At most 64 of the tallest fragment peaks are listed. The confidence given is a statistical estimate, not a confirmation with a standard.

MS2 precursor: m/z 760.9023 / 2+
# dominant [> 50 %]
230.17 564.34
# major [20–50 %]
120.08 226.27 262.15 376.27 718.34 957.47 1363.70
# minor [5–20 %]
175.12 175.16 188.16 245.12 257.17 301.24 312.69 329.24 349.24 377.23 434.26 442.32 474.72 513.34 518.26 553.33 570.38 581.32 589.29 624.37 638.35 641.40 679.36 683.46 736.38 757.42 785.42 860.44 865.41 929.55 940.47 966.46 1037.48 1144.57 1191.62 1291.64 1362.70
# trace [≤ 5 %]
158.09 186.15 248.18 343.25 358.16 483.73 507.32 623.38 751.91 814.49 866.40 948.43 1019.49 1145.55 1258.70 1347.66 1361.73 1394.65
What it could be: {"(tmt)-FGFGFGN(deam)GMK(tmt)": "confident, 99%"}
Mods: a TMT 6/10/11-plex tag on the N-terminus, deamidation on N7 and a TMT 6/10/11-plex tag on K10
Mass error: +0.1 ppm
Explained intensity: 46%
Observed mass: 1519.790 Da
Peaks accounted for: imm. F (120.08), tag ion (230.17), a1 (349.24), y1 (376.27), b2 (434.26), y2 (507.32), a3 (553.33), y3 (564.34), b3 (581.32), b4 (638.35), y4 (679.36), y5 (736.38), a5 (757.42), b5 (785.42), y7 (940.47), b7 (957.47), y9 (1144.57)

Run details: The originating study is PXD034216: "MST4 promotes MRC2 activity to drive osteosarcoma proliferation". Organism of origin: Homo sapiens. Experimental condition: strain: SaOS-2; material: osteosarcoma cells; tmt mix: MST4 overexpression and empty vector control, three replicates each. Peptides were produced with trypsin as the protease. Spectra were recorded on Orbitrap Fusion using HCD fragmentation.